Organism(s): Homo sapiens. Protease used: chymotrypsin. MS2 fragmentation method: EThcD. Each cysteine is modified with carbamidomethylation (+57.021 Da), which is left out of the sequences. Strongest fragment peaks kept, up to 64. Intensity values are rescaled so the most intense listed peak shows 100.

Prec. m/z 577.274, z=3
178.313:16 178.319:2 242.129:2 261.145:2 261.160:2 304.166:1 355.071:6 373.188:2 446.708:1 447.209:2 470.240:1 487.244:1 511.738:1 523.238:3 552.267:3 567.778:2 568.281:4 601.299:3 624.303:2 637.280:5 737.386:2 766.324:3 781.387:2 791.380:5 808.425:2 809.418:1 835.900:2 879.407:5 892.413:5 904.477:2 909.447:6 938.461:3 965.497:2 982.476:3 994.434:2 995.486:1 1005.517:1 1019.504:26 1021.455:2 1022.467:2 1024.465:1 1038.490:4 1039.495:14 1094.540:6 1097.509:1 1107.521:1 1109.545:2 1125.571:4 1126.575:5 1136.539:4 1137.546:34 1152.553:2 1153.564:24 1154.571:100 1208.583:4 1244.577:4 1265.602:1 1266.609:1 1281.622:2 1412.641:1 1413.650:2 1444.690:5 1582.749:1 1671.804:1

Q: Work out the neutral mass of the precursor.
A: Neutral mass: 1728.800 Da; formula: (m/z − 1.00728) × 3.

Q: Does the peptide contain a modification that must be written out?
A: Yes. To be listed: oxidation on M4.

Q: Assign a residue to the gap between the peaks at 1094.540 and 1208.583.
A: Gap of 114.043 observed, consistent with residue mass 114.043 for asparagine (N).

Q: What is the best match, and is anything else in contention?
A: LMGM(+15.99)GNEIDLHTVHF, probability 98%

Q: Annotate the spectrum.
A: z9 1094.540, c6 637.280, c8 879.407, c13 1444.690, c14++ 791.380, c11 1244.577, z10 1208.583, c5 523.238, c7 766.324, y11 1281.622, z8 965.497, z5 624.303, c9 994.434, z12+H 1413.650, z6 737.386, c10 1107.521, z11+H 1266.609, z4 487.244, z12 1412.641, z11 1265.602

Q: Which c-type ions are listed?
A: c5, c6, c7, c8, c9, c10, c11, c13 and c14.

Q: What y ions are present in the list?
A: y11.

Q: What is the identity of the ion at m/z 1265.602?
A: The peak at m/z 1265.602 comes from z11, that is, the last 11 residues (GNEIDLHTVHF), charge 1+.

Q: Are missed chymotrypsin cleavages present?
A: No cut occurred after L1 and L10, so the count is 2.